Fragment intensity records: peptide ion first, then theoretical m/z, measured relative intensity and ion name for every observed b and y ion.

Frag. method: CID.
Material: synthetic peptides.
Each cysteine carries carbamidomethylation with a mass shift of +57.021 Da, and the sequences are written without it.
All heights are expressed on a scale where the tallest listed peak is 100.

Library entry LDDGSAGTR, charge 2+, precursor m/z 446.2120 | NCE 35
175.12 4 y1
202.62 1 y4++
229.12 43 b2
246.13 2 y5++
276.17 4 y2
332.16 2 y7++
333.19 26 y3
344.15 18 b3
389.67 3 y8++
401.17 9 b4
404.23 29 y4
488.20 6 b5
491.26 14 y5
548.28 21 y6
559.24 10 b6
616.26 1 b7
663.31 100 y7
717.30 2 b8
778.33 18 y8

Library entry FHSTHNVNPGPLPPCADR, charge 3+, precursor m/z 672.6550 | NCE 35
237.11 2 b4++
261.11 2 y4++
285.13 7 b2
290.15 2 y2
305.64 1 b5++
309.64 2 y5++
358.16 24 y6++
361.18 4 y3
372.17 3 b3
412.20 7 b7++
463.23 17 y8++
469.22 25 b8++
473.21 10 b4
491.74 3 y9++
517.74 5 b9++
521.21 6 y4
540.27 68 y10++
546.25 44 b10++
594.78 15 b11++
597.29 21 y11++
610.27 22 b5
618.27 18 y5
651.32 100 b12++
715.32 62 y6
724.32 5 b6
748.38 8 b14++
772.38 6 y14++
822.90 25 y15++
823.38 25 b7
828.39 9 b15++
828.40 9 y7
866.42 11 y16++
921.42 9 b17++
925.46 33 y8
934.94 5 y17++
937.43 34 b8
982.48 5 y9
1034.48 1 b9
1079.53 8 y10
1091.50 8 b10
1193.57 2 y11
1301.64 3 b12

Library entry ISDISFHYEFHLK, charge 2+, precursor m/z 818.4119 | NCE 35
260.20 6 y2
316.15 13 b3
397.26 10 y3
429.23 4 b4
482.23 1 b8++
487.25 7 y7++
516.27 3 b5
544.32 29 y4
560.78 7 y8++
604.30 27 y9++
620.29 2 b10++
660.84 66 y10++
663.33 8 b6
673.37 24 y5
688.82 74 b11++
718.35 45 y11++
745.36 67 b12++
761.87 64 y12++
800.39 100 b7
836.43 55 y6
963.46 16 b8
973.49 75 y7
1092.50 38 b9
1120.56 42 y8
1207.59 70 y9
1239.57 23 b10
1320.67 4 y10
1376.63 25 b11
1435.70 5 y11
1489.71 9 b12
1522.73 1 y12

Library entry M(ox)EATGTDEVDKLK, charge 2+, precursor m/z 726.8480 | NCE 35
260.20 12 y2
277.09 24 b2
348.12 39 b3
366.22 1 y6++
388.29 31 y3
449.17 16 b4
474.26 1 y8++
502.77 3 y9++
503.32 19 y4
506.19 3 b5
553.29 12 y10++
588.81 72 y11++
597.25 2 b11++
602.39 14 y5
607.24 7 b6
653.33 5 y12++
653.80 9 b12++
722.27 1 b7
731.43 8 y6
846.46 27 y7
851.31 4 b8
947.50 19 y8
950.38 8 b9
1004.53 100 y9
1065.40 35 b10
1105.57 91 y10
1176.61 53 y11
1193.50 10 b11
1305.65 3 y12
1306.58 25 b12

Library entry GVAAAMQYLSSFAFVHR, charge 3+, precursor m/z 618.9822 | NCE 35
175.12 1 y1
206.13 1 y3++
228.13 3 b3
279.66 1 y4++
299.17 3 b4
312.18 1 y2
315.18 1 y5++
370.21 4 b5
388.71 1 y6++
411.25 1 y3
432.23 1 y7++
475.75 1 y8++
501.25 2 b6
532.29 1 y9++
558.31 1 y4
629.31 1 b7
629.35 1 y5
677.85 9 y11++
743.37 34 y12++
776.42 1 y6
778.89 51 y13++
792.37 1 b8
814.41 39 y14++
840.91 1 b16++
849.92 100 y15++
863.45 1 y7
899.46 1 y16++
905.45 1 b9
950.48 1 y8
992.49 1 b10
1063.57 1 y9
1226.59 1 b12
1226.63 1 y10
1297.62 1 b13

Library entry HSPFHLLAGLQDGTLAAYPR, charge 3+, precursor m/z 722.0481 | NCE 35
218.12 1 y3++
225.10 4 b2
235.11 1 b4++
272.17 16 y2
289.16 2 y5++
303.64 10 b5++
322.15 1 b3
360.18 14 b6++
396.22 1 y7++
416.73 11 b7++
435.24 35 y3
452.25 18 b8++
469.22 3 b4
480.76 27 b9++
482.25 1 y9++
506.27 25 y4
537.30 42 b10++
546.28 11 y10++
577.31 47 y5
601.33 40 b11++
602.82 2 y11++
606.28 9 b5
631.33 5 y12++
658.84 54 b12++
666.85 5 y13++
687.35 16 b13++
690.39 22 y6
737.88 14 b14++
779.93 7 y15++
791.44 11 y7
794.42 51 b15++
829.94 64 b16++
832.45 8 b7
848.46 37 y8
865.45 100 b17++
903.48 10 b8
946.99 93 b18++
960.51 9 b9
963.49 38 y9
970.52 15 y18++
995.51 4 b19++
1014.04 10 y19++
1073.59 15 b10
1091.55 26 y10
1201.65 1 b11
1204.63 3 y11
1261.65 15 y12
1316.67 1 b12
1332.69 5 y13
1373.70 1 b13
1445.77 1 y14
1558.86 1 y15

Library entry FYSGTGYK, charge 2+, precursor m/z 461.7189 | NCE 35
147.11 1 y1
234.63 1 y4++
263.14 1 y5++
306.65 1 y6++
310.18 1 y2
311.14 33 b2
367.20 1 y3
388.18 1 y7++
398.17 4 b3
468.25 1 y4
525.27 7 y5
556.24 1 b5
612.30 100 y6
613.26 38 b6
775.36 8 y7
776.33 4 b7